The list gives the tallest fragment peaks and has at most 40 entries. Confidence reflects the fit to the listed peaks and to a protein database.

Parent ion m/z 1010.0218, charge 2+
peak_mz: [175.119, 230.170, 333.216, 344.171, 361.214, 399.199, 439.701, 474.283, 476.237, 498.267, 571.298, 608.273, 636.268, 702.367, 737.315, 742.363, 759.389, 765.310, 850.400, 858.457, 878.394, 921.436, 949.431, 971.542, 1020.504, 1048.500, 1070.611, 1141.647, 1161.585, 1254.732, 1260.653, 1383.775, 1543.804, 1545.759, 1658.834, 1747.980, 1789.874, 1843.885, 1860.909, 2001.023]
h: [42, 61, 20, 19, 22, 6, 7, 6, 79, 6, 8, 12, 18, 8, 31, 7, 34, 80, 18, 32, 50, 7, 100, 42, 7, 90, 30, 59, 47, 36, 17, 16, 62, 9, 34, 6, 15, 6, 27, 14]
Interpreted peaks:
y1 175.12
intact tag 230.17
a1 333.22
y2-NH3 344.17
b1 361.21
y3 474.28
b2 476.24
y4-NH3 571.30
a3 608.27
b3 636.27
y6 702.37
a4 737.32
y7-NH3 742.36
y7 759.39
b4 765.31
a5 850.40
y8 858.46
b5 878.39
a6 921.44
b6 949.43
y9 971.54
a7 1020.50
b7 1048.50
y10 1070.61
y11 1141.65
b8 1161.59
y12 1254.73
b9 1260.65
y13 1383.78
y14 1543.80
b13 1545.76
b14 1658.83
Assignment: (+229.16)-MDC(+57.02)EIAVIVGGGNIWR - high
Precursor error: +0.5 ppm; Matched intensity: 93%; Backbone bonds with an ion: 13 of 15; Observed mass: 2018.029 Da; Order not fixed by the main ion series: G11-N13

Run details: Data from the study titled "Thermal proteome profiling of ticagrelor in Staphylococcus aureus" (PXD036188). Source organism: Staphylococcus aureus. Conditions of this sample: tmt mix: ticagrelor doses and temperatures (2D thermal proteome profiling). The protein sample was treated with trypsin for digestion. Data acquired on Q Exactive.